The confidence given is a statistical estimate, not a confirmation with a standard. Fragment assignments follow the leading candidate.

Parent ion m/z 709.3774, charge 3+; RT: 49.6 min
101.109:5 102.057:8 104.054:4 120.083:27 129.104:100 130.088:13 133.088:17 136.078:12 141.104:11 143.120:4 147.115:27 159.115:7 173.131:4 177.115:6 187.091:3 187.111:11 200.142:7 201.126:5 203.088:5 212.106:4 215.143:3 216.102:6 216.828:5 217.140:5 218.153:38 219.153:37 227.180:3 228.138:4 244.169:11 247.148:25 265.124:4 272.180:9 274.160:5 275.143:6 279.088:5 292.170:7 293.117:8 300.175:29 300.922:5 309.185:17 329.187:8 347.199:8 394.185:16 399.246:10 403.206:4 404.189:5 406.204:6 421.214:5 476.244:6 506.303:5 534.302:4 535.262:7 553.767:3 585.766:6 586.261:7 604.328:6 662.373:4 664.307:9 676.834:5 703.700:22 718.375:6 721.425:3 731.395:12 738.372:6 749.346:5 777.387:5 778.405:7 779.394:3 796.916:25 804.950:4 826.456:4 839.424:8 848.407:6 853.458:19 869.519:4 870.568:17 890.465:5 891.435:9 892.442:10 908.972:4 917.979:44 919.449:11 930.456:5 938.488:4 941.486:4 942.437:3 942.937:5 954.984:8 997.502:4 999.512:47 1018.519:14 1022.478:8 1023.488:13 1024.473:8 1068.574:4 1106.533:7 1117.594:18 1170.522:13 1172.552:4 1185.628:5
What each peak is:
a1 101.11
Imm-E 102.06
Imm-M 104.05
y1-H2O 129.10
y1-NH3 130.09
Imm-Y 136.08
y1 147.12
y2-H2O 200.14
y2-NH3 201.13
y2 218.15
b2-H2O 274.16
b2-NH3 275.14
b2 292.17
y3-H2O 329.19
y3 347.20
b3-H2O 403.21
b3-NH3 404.19
int(YEI) 406.20
b3 421.21
y4 476.24
a4 506.30
b4 534.30
precursor-NH3³⁺ 703.70
y6 718.38
y12²⁺ 731.40
y13²⁺ 796.92
y14²⁺ 853.46
b14²⁺ 890.47
y15-H2O²⁺ 908.97
y15²⁺ 917.98
y8 930.46
b7 941.49
b15²⁺ 954.98
y16²⁺ 999.51
y10 1185.63
Best candidate: KYEIMYIVRPDIEEEAK
ID confidence: 99%
Theoretical neutral mass: 2125.0765 Da
Mass error: +15.9 ppm
Share of listed intensity explained: 47%
Order not fixed by the main ion series: Y6-I7, V8-R9, P10-D11, I12-E13
Likely interfering peptide: IWVVAVDEETQK (2+, m/z 708.88): b2 300.18, b3 399.25, y6 749.35, y7 848.41, y8 919.45, y9 1018.52, y10 1117.59

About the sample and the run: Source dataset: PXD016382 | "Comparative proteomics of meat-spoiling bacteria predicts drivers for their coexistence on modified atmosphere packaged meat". Experimental condition: material: bacterial cells; medium: meat simulation medium; time: exponential growth phase. Peptides were generated by digestion with trypsin. The measurements used Q Exactive HF-X as the mass spectrometer and HCD for fragmentation.